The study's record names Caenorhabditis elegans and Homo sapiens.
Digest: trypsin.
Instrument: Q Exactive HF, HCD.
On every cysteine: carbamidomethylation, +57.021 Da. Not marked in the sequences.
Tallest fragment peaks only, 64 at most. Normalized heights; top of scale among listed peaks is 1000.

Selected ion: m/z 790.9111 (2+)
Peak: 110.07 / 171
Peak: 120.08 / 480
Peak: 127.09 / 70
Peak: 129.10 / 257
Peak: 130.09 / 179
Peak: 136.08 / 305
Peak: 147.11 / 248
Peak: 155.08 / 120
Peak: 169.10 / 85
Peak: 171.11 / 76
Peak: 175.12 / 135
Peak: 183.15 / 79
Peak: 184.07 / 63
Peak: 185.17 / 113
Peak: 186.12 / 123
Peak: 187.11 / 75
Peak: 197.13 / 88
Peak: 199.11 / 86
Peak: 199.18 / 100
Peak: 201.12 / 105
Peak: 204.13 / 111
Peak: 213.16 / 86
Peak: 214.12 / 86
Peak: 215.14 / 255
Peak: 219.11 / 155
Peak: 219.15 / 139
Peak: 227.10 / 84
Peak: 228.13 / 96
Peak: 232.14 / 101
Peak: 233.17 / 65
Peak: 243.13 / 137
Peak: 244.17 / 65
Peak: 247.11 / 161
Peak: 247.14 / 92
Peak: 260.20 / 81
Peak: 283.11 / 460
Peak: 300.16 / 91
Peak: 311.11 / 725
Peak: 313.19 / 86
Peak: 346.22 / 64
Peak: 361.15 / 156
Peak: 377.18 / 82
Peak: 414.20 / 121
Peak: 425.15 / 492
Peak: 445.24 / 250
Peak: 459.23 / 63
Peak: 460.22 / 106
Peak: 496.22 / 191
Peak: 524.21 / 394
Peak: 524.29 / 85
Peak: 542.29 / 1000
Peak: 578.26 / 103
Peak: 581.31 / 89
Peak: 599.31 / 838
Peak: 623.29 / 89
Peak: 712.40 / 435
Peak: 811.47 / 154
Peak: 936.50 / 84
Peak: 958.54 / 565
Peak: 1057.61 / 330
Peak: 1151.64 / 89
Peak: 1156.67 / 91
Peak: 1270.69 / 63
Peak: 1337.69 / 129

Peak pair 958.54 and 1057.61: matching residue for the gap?
The match is valine (V): gap 99.07, residue mass 99.07.

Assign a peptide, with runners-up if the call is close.
M[Oxidation]YNVVFVLGPPGSGK (prob. 0.99)

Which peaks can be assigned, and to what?
542.29 = y6, 599.31 = y7, 311.11 = b2, 958.54 = y10, 425.15 = b3, 120.08 = imm. F, 283.11 = a2, 712.40 = y8, 524.21 = b4, 1057.61 = y11, 136.08 = imm. Y, 129.10 = y1-H2O, 445.24 = y5, 147.11 = y1, 130.09 = y1-NH3, 247.11 = b2-CH4SO, 361.15 = b3-CH4SO, 811.47 = y9, 219.15 = int. VF-CO, 186.12 = y2-H2O, 155.08 = int. GP, 185.17 = int. VL-CO, 204.13 = y2, 247.14 = int. VF, 1156.67 = y12, 581.31 = y7-H2O, 623.29 = b5, 313.19 = int. NVV, 213.16 = int. VL, 214.12 = int. NV, 524.29 = y6-H2O, 377.18 = int. YNV, 171.11 = int. LG, 187.11 = y2-NH3, 127.09 = int. GP-CO